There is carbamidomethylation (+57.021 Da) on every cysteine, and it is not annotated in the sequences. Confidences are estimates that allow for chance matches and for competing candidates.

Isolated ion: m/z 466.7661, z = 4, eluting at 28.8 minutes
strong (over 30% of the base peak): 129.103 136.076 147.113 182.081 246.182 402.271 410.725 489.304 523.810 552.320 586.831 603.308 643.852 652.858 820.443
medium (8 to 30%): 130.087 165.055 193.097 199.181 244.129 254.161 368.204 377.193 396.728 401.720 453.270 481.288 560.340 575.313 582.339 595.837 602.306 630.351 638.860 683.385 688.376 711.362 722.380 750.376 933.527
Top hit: RPNITTHLLGSNASGVVK
Posterior probability: 99%
Other candidates: -
Monoisotopic mass: 1863.0326 Da
Precursor error: +1.4 ppm
Intensity explained: 73%
Source protein: Universal stress protein (GPY51_08175, A0A6L9JL18)
Location: 115-132
Species: Photorhabdus laumondii
Measured neutral mass: 1863.035 Da
Annotated peaks: 410.725 b7^2; 489.304 y5; 402.271 y4; 246.182 y2; 586.831 b11-18^2; 552.320 b10^2; 652.858 b12^2; 523.810 b9^2; 147.113 y1; 129.103 y1-18; 820.443 b7; 643.852 b12-18^2; 683.385 b6; 244.129 int(SGV); 595.837 b11^2; 368.204 b3; 130.087 y1-17; 560.340 y6; 688.376 b13^2; 401.720 b7-18^2; 254.161 b2; 933.527 b8; 481.288 b4; 582.339 b5

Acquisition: Taxonomy: Photorhabdus laumondii. Peptides were produced with trypsin as the protease. Recorded on Q Exactive.